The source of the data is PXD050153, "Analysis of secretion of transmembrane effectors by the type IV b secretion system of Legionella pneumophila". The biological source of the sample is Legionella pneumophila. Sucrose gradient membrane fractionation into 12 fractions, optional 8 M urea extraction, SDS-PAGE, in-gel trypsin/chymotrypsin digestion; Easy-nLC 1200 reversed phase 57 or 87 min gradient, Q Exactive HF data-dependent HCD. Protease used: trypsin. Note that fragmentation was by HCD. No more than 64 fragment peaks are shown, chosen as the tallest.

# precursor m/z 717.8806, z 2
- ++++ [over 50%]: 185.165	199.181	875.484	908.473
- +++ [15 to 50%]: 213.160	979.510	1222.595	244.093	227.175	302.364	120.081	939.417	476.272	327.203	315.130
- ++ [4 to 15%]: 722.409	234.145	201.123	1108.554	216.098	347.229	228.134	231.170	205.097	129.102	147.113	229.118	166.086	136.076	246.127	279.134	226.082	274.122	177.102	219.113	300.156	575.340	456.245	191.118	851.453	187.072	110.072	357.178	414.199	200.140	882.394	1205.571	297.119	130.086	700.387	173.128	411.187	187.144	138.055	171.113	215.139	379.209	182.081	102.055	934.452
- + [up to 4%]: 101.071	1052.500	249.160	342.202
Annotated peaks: y1 +K (147.11), y2 +S (234.15), y3 +L (347.23), y4 +E (476.27), y5 +V (575.34), y6 +F (722.41), y7 +E (851.45), y8 +G (908.47), y9 +A (979.51), y10 +E (1108.55), y11 +N (1222.60), b2 +VI (213.16), b3 +N (327.20), b4 +E (456.25), y1-H2O (129.10), y1-NH3 (130.09), y11-NH3 (1205.57), a2 (185.17), LS-CO internal (173.13), GE internal (187.07), IN-CO internal (200.14), LS internal (201.12), NE-CO internal (216.10), NE-H2O internal (226.08), IN internal (228.13), VE internal (229.12), NE internal (244.09), NEA-H2O internal (297.12), NEA internal (315.13), VEL internal (342.20), INE internal (357.18), imm. E (102.06), imm. F (120.08)
Top hit: VINEAGEFVELSK
Chance of being right: 99%
Runners-up: none close
Mods: none
Formula: C64H103N15O22
Monoisotopic mass: 1433.7402 Da
Precursor error: +4.5 ppm
Bond coverage: 11 of 12
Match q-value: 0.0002
Measured neutral mass: 1433.747 Da